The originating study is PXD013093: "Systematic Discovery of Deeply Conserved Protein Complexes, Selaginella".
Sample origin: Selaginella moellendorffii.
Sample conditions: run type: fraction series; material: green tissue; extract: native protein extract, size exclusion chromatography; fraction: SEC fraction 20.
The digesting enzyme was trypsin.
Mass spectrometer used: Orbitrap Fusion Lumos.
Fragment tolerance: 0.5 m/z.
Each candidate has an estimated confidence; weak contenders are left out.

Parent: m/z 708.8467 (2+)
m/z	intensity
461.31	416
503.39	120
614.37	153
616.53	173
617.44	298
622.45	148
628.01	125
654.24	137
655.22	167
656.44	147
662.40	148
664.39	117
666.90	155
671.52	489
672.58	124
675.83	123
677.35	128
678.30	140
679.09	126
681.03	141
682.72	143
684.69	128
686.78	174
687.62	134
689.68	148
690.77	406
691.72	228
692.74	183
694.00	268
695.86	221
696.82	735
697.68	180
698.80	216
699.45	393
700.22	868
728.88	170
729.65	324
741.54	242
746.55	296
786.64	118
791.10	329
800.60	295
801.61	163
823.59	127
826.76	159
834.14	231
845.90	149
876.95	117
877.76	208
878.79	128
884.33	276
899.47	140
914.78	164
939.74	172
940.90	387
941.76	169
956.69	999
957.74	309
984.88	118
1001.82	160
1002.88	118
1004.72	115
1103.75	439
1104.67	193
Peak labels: 956.69 (y8) | 700.22 (p-H2O 2+) | 671.52 (b6) | 1103.75 (y9) | 461.31 (b4) | 957.74 (y8 M+1) | 617.44 (y5) | 746.55 (y6) | 800.60 (b7) | 1104.67 (y9 M+1) | 914.78 (b8) | 801.61 (b7 M+1) | 1001.82 (b9) | 672.58 (b6 M+1) | 503.39 (y4) | 1002.88 (b9 M+1)
Peptide call: SILM(+15.99)PLENSPWN (tentative); else SILM(+15.99)PIENSPWN (tentative)
Precursor neutral mass: 1415.679 Da